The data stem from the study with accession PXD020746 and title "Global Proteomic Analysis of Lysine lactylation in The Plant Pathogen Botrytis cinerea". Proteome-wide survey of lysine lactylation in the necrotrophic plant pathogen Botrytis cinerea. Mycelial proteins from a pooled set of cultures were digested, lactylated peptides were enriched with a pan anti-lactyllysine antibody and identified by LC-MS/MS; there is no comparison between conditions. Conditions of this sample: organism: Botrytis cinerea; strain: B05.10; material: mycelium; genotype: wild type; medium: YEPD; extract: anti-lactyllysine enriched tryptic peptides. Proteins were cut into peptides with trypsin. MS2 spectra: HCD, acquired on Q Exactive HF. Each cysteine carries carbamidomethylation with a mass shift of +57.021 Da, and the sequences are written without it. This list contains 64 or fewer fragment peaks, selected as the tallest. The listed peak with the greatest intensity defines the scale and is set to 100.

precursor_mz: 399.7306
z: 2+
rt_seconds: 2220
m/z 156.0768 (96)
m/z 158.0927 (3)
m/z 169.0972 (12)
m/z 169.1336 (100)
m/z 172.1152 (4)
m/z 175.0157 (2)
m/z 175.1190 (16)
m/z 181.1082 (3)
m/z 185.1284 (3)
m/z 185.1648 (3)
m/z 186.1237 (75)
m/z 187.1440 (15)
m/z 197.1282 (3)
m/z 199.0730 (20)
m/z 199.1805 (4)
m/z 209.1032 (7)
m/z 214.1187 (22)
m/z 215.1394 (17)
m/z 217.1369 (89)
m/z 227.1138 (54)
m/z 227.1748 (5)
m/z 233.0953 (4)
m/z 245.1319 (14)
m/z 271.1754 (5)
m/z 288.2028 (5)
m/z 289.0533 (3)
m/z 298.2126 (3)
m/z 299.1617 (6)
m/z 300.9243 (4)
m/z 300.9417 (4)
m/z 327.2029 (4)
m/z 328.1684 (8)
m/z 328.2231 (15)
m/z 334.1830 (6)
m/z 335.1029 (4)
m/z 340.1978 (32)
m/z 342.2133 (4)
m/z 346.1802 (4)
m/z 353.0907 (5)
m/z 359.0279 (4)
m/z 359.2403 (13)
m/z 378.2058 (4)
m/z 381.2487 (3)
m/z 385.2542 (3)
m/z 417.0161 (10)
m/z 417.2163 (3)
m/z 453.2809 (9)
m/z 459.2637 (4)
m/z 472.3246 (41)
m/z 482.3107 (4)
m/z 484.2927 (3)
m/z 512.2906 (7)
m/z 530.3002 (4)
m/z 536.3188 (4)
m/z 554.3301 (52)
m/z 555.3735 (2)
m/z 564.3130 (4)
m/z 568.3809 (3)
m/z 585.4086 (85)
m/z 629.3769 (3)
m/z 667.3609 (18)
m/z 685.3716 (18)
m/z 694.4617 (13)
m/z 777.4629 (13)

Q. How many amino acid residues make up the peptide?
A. Length: 7 residues.

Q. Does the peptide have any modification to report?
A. No modification to report.

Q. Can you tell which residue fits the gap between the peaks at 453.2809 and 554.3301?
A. That is a gap of 101.0492, so it matches threonine (T) (residue mass 101.0477).

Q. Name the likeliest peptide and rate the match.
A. IMTILAH - 99%

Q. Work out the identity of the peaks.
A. 156.0768 y1, 185.1284 internal-LA, 187.1440 internal-TI-CO, 197.1282 internal-TI-H2O, 199.1805 internal-IL-CO, 209.1032 y2-H2O, 215.1394 internal-TI, 217.1369 a2, 227.1138 y2, 227.1748 internal-IL, 233.0953 internal-MT, 245.1319 b2, 298.2126 internal-ILA, 328.1684 b3-H2O, 328.2231 internal-TIL, 334.1830 y6-H2O++, 340.1978 y3, 346.1802 b3, 453.2809 y4, 459.2637 b4, 536.3188 y5-H2O, 554.3301 y5, 667.3609 y6-H2O, 685.3716 y6

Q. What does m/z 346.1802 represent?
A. That peak, m/z 346.1802, is b3: the first 3 residues (IMT), charge 1+.

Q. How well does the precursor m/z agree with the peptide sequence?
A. The theoretical m/z is 399.7307, which gives an error of -0.4 ppm.